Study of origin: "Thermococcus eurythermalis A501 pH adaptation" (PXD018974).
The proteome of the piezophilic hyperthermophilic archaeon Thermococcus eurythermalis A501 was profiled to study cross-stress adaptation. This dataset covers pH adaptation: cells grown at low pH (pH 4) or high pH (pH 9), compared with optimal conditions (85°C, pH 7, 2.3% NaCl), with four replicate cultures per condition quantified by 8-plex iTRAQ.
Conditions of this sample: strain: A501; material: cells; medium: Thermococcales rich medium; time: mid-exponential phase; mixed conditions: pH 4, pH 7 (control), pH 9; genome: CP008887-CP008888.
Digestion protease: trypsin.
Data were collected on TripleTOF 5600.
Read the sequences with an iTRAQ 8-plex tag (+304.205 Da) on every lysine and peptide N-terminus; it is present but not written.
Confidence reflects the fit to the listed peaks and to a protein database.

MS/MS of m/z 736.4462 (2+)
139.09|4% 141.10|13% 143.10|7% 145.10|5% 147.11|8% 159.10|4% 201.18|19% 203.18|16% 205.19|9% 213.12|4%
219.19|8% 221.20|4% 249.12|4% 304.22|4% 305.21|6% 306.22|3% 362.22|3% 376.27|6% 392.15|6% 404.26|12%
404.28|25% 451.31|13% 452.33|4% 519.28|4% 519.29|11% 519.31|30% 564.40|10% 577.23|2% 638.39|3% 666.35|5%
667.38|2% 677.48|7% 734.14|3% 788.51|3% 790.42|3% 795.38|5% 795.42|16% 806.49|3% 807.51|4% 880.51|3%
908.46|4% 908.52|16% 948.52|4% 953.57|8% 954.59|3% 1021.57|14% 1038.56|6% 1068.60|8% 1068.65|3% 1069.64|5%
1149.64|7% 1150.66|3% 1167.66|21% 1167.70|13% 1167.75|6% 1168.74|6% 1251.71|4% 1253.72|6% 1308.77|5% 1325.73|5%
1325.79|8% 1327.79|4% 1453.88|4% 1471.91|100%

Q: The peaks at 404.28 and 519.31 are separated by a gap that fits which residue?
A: They sit 115.03 apart, and that matches aspartate (D) (residue mass 115.03).

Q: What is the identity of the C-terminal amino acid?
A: Lysine, i.e. K.

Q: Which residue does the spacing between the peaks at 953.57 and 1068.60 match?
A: Observed difference: 115.03. Matching residue: aspartate (D). Residue mass: 115.03.

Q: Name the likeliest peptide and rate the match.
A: VDFELLK
Conf.: very strong, 99%

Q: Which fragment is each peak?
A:
519.31,b2
404.28,b1
795.42,b4
908.52,b5
1021.57,b6
451.31,y1
564.40,y2
953.57,y5
1068.60,y6
677.48,y3
305.21,tag ion
376.27,a1
666.35,b3
788.51,y4-H2O
638.39,a3
880.51,a5
806.49,y4

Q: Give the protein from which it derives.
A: Peptidase M42 (TEU_11085, A0A097QWK7), residues 2 to 8.

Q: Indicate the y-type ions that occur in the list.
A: y1, y2, y3, y4, y5 and y6.